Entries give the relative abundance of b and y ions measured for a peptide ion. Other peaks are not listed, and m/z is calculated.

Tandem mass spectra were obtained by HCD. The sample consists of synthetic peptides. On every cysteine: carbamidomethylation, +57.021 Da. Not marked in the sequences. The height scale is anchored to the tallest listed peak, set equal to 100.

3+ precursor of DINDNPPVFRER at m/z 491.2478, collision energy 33
175.119;9% [y1]
229.118;9% [b2]
304.162;2% [y2]
343.161;1% [b3]
402.230;10% [y6++]
450.756;62% [y7++]
507.778;66% [y8++]
565.291;20% [y9++]
607.331;1% [y4]
622.313;100% [y10++]
706.399;1% [y5]
803.452;6% [y6]
900.505;3% [y7]

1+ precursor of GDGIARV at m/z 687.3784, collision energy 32
230.077;5% [b3]
274.187;2% [y2]
343.161;5% [b4]
345.224;2% [y3]
414.198;3% [b5]
515.330;100% [y5]
570.299;9% [b6]

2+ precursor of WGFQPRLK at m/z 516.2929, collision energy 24
147.113;10% [y1]
244.108;35% [b2]
260.197;3% [y2]
391.176;21% [b3]
394.742;31% [y6++]
416.298;3% [y3]
423.253;23% [y7++]
443.240;2% [b7++]
513.351;100% [y4]
519.235;26% [b4]
641.409;34% [y5]
772.389;3% [b6]
788.478;28% [y6]
845.499;44% [y7]
885.473;6% [b7]

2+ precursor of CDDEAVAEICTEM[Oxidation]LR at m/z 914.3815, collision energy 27
175.119;3% [y1]
276.065;10% [b2]
288.203;2% [y2]
391.092;19% [b3]
435.238;5% [y3]
520.134;18% [b4]
564.281;5% [y4]
591.172;37% [b5]
665.329;9% [y5]
690.240;23% [b6]
761.277;6% [b7]
825.359;40% [y6]
890.320;10% [b8]
938.443;34% [y7]
1067.486;40% [y8]
1138.523;100% [y9]
1237.592;36% [y10]
1308.629;17% [y11]
1437.671;3% [y12]
1552.698;3% [y13]

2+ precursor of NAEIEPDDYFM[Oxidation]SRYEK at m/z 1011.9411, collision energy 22
147.113;5% [y1]
186.087;35% [b2]
276.155;5% [y2]
315.130;60% [b3]
428.214;51% [b4]
439.219;5% [y3]
557.257;79% [b5]
682.352;7% [y5]
733.816;44% [y11++]
769.336;14% [b7]
798.338;28% [y12++]
829.387;7% [y6]
854.880;47% [y13++]
884.363;35% [b8]
919.401;47% [y14++]
938.888;19% [b15++]
954.920;9% [y15++]
976.456;9% [y7]
1047.427;5% [b9]
1139.519;47% [y8]
1254.546;26% [y9]
1466.626;100% [y11]
1584.663;5% [b13]
1595.668;30% [y12]
1708.752;9% [y13]

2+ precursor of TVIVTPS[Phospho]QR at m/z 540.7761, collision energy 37
175.119;39% [y1]
201.123;100% [b2]
284.118;5% [y4++]
303.178;18% [y2]
314.207;28% [b3]
334.642;5% [y5++]
470.176;7% [y3]
567.229;5% [y4]
668.276;6% [y5]
767.345;5% [y6]
880.429;10% [y7]

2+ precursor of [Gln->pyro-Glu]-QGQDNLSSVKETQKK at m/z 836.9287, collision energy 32
147.113;21% [y1]
169.061;5% [b2]
275.208;34% [y2]
297.119;73% [b3]
403.266;10% [y3]
412.146;45% [b4]
504.314;36% [y4]
517.796;10% [y9++]
526.189;73% [b5]
574.338;10% [y10++]
631.359;41% [y11++]
633.357;33% [y5]
639.273;99% [b6]
688.873;9% [y12++]
726.305;14% [b7]
752.902;2% [y13++]
761.452;45% [y6]
860.520;17% [y7]
947.552;45% [y8]
1034.584;100% [y9]
1147.668;23% [y10]
1169.543;16% [b11]
1261.711;7% [y11]
1270.591;7% [b12]
1376.738;4% [y12]
1398.650;11% [b13]
1526.745;5% [b14]

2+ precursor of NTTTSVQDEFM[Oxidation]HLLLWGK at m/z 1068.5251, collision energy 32
147.113;15% [y1]
204.134;77% [y2]
216.098;71% [b2]
317.146;14% [b3]
390.214;100% [y3]
418.193;8% [b4]
503.298;63% [y4]
616.382;26% [y5]
729.466;13% [y6]
760.838;6% [b13++]
859.932;6% [y14++]
866.525;22% [y7]
910.456;7% [y15++]
960.980;5% [y16++]
1011.504;5% [y17++]
1013.560;10% [y8]
1160.629;8% [y9]
1289.671;11% [y10]
1404.698;29% [y11]
1532.757;19% [y12]
1631.825;9% [y13]
1633.753;12% [b14]
1718.857;9% [y14]
1819.905;5% [y15]